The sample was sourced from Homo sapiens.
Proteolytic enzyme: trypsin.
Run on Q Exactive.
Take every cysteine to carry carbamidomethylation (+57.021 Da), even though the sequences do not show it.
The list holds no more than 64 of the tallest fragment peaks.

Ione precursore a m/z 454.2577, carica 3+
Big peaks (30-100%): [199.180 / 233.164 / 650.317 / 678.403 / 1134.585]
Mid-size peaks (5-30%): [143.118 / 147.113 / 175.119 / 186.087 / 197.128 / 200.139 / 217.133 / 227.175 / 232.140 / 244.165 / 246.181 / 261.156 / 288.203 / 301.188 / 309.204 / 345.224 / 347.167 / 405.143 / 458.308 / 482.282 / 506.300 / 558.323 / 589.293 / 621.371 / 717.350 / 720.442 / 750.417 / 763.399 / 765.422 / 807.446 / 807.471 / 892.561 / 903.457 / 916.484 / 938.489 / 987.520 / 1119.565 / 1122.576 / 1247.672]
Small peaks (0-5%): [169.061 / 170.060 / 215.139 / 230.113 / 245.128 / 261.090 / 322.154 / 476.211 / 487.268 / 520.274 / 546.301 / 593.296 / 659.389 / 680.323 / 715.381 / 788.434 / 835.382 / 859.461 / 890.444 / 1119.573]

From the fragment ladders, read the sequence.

With a charge of 3+, the precursor at m/z 454.2577 amounts to 1359.751 Da as a neutral molecule.

y ions in order from the C-terminus, measured from water plus a proton (19.018):
y1 175.119: +156.101 = R
y2 232.140: +57.021 = G
y3 347.167: +115.027 = D
y4 476.211: +129.044 = E
y5 589.293: +113.082 = L/I
y6 717.350: +128.057 = Q
y7 859.461: +142.111 = K(+14.02)
y8 916.484: +57.023 = G
y9 987.520: +71.036 = A
y10 1134.585: +147.065 = F
y11 1247.672: +113.087 = L/I
Mass difference, last y ion to MH+: 113.09 = L/I

It matches LIFAGK[Methyl]QLEDGR, which is 1359.751 Da by calculation. The ladders do not distinguish L from I.

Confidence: 0.90
What each peak is: 175.119 (y1); 199.180 (a2); 227.175 (b2); 232.140 (y2); 347.167 (y3); 476.211 (y4); 589.293 (y5); 717.350 (y6); 859.461 (y7); 916.484 (y8); 987.520 (y9); 1134.585 (y10); 1247.672 (y11)